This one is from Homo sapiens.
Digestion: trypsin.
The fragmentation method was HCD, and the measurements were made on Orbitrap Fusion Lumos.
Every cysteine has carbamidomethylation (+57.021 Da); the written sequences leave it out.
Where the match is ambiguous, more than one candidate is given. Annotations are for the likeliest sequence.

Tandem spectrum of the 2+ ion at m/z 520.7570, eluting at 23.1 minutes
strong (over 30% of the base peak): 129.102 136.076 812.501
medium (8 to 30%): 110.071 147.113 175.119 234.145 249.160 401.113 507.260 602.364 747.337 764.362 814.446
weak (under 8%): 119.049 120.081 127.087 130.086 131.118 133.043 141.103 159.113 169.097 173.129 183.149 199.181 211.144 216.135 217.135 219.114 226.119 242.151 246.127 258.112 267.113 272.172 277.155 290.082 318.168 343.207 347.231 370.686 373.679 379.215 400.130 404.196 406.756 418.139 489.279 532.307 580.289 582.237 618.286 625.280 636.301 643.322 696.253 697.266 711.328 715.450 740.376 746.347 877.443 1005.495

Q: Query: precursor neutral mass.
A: 1039.499 Da. Working: subtract the proton mass 1.00728 from the m/z, then multiply by 2.

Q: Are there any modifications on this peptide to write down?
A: Modifications to report: none.

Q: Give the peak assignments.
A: 147.113 = y1 | 234.145 = y2 | 347.231 = y3 | 507.260 = y4 | 636.301 = y5 | 764.362 = y6 | 877.443 = y7 | 277.155 = b2 | 129.102 = y1-H2O | 130.086 = y1-NH3 | 216.135 = y2-H2O | 746.347 = y6-H2O | 747.337 = y6-NH3 | 373.679 = y6-H2O++ | 249.160 = a2 | 242.151 = internal LQ | 290.082 = internal EC | 400.130 = internal QEC-H2O | 418.139 = internal QEC | 133.043 = imm C(cam) | 136.076 = imm Y

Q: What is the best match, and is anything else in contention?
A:
  YLQECLSK	high

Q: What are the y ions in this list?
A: y1, y2, y3, y4, y5, y6 and y7.

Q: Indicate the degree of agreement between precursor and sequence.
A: Calculated m/z: 520.7577; error: -1.3 ppm.

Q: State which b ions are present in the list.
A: b2.